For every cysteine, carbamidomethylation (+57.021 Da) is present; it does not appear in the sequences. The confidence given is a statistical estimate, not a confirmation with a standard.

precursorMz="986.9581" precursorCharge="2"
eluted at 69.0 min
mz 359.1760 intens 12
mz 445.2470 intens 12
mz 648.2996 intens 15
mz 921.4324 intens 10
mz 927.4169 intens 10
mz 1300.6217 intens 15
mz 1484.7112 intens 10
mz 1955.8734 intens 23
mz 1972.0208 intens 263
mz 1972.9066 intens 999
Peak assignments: y15²⁺ (921.4324), b3 (359.1760), prec (1972.9066)
Putative peptide: MNLMWNTDKEYMAGLR (low)

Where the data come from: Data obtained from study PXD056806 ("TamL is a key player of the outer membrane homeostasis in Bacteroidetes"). The analysed material came from Flavobacterium johnsoniae. Sample conditions: medium: CYE medium. The peptides come from proteins digested with trypsin. Instrument | timsTOF Pro.